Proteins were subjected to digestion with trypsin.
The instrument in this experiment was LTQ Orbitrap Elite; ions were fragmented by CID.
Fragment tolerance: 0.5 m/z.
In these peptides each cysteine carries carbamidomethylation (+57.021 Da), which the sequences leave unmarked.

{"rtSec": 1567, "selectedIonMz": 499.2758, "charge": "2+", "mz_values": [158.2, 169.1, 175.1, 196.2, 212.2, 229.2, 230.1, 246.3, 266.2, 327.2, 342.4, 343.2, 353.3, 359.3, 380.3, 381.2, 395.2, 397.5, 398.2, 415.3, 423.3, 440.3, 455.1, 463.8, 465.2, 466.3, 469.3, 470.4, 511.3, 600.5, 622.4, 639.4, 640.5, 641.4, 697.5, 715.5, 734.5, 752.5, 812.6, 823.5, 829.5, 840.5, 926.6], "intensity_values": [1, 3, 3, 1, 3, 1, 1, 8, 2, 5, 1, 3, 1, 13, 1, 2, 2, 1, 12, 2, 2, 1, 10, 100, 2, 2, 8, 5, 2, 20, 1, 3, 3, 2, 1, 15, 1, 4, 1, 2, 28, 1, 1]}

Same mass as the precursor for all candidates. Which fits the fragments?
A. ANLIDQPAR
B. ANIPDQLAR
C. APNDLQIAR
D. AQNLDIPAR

C; APNDLQIAR. Count the b and y ions that match: 8 for A, 10 for B, 15 for C and 8 for D.

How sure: confident
Peak assignments:
169.1 b2
175.1 y1
246.3 y2
359.3 y3
398.2 b4
463.8 y8(2+)
469.3 y4-H2O
511.3 b5
600.5 y5
639.4 b6
715.5 y6
752.5 b7
829.5 y7